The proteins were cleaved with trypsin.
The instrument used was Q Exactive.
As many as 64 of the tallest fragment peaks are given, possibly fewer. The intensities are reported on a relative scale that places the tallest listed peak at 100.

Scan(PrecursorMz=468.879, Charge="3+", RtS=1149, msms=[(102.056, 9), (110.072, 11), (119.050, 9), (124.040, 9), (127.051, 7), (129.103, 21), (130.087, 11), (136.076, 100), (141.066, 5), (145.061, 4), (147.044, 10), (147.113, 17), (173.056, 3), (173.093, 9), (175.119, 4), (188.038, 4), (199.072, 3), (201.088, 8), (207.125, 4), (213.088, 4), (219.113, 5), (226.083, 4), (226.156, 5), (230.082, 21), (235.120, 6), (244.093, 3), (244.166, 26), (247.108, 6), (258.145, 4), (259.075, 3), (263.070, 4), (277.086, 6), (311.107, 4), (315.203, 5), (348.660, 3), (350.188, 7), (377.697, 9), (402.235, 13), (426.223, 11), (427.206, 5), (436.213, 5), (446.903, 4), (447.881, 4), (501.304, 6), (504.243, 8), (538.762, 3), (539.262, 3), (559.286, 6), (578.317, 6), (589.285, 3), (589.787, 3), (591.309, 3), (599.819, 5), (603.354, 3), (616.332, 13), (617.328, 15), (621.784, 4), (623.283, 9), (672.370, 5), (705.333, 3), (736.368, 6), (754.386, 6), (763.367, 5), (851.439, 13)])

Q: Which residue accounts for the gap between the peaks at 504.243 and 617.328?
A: Observed difference: 113.085. Matching residue: leucine or isoleucine (L/I). Residue mass: 113.084.

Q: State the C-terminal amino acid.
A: K, lysine.

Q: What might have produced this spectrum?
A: YM[+15.9949]ENPHLNNEK
Est. probability: 0.99

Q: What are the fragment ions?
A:
102.056  imm(E)
110.072  imm(H)
129.103  y1-H2O
130.087  y1-NH3
136.076  imm(Y)
147.113  y1
207.125  internal-PH-CO
226.083  internal-EN-H2O
235.120  internal-PH
244.093  internal-EN
247.108  b2-CH4SO
258.145  y2-H2O
259.075  internal-M[+15.9949]E-H2O
277.086  internal-M[+15.9949]E
311.107  b2
377.697  y6^2
426.223  y7^2
504.243  y4
538.762  y9-H2O^2
539.262  y9-H2O^2+i
617.328  y5
705.333  internal-PHLNNE
754.386  y6
851.439  y7

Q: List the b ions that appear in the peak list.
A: b2.

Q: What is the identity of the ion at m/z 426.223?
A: The ion at m/z 426.223 is y7^2, corresponding to the last 7 residues (PHLNNEK), charge 2+.

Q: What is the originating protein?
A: Methyltransferase-like protein 27 (LOC115591624, A0A671UQD7), residues 205 to 215.

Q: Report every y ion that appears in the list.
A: y1, y4, y5, y6 and y7.